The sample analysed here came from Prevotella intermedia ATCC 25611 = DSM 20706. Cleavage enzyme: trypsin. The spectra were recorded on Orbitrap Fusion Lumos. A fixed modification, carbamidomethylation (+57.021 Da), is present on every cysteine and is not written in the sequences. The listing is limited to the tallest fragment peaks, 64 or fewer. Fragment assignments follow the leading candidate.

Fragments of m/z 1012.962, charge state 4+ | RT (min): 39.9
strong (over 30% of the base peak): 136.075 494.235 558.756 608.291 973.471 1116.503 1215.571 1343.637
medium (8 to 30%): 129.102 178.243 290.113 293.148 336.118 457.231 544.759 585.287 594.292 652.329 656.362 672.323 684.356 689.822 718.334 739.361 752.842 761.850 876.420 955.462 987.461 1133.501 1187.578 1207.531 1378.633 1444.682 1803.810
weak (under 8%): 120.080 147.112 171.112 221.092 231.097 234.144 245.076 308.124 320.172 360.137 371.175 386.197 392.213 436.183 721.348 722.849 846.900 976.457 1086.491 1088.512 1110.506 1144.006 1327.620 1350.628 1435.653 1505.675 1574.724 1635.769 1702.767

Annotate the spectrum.
558.756 [b(9)^2]; 1343.637 [y(12)]; 973.471 [y(9)]; 1116.503 [b(9)]; 494.235 [b(8)^2]; 136.075 [Imm-Y]; 1215.571 [b(10)]; 608.291 [b(10)^2]; 652.329 [y(6)]; 987.461 [b(8)]; 684.356 [b(5)]; 739.361 [y(7)]; 585.287 [b(4)]; 752.842 [b(13)-H2O^2]; 1187.578 [a(10)]; 718.334 [b(12)^2]; 129.102 [y(1)-H2O]; 1133.501 [y(10)]; 1444.682 [y(13)]; 457.231 [b(3)]; 290.113 [internal-YGS-H2O]; 1378.633 [b(11)]; 689.822 [b(11)^2]; 293.148 [b(4)^2]; 672.323 [y(12)^2]; 876.420 [y(8)]; 761.850 [b(13)^2]; 1207.531 [y(22)^2]; 336.118 [internal-DGY]; 656.362 [a(5)]; 955.462 [y(9)-H2O]; 1803.810 [y(16)]; 392.213 [y(4)]; 1088.512 [a(9)]; 147.112 [y(1)]; 1505.675 [b(13)-NH3]; 846.900 [b(15)^2]; 120.080 [Imm-F]; 308.124 [internal-YGS]; 221.092 [internal-YG]; 1702.767 [y(15)]; 1435.653 [b(12)]; 721.348 [y(7)-H2O]; 231.097 [internal-TE]; 234.144 [y(2)]; 245.076 [internal-DE]; 320.172 [b(2)]; 386.197 [b(6)^2]; 722.849 [y(13)^2]; 360.137 [internal-TEE]; 371.175 [internal-PLC]; 1635.769 [b(14)]; 171.112 [internal-LG]

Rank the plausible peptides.
RYHQVSTDEVYGSLGADGYFTEETPLCPHSPYSASK
Match confidence: 99%

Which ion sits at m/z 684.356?
Ion b(5) is the peak at m/z 684.356: the first 5 residues (RYHQV), charge 1+.

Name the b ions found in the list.
b2, b3, b4, b5, b6, b8, b9, b10, b11, b12, b13, b14 and b15.

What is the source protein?
dTDP-glucose 4,6-dehydratase (rfbB, A0A2D3LK01), residues 137 to 172 (not unique: other genes encoding it, 2).

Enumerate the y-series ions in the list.
y1, y2, y4, y6, y7, y8, y9, y10, y12, y13, y15, y16 and y22.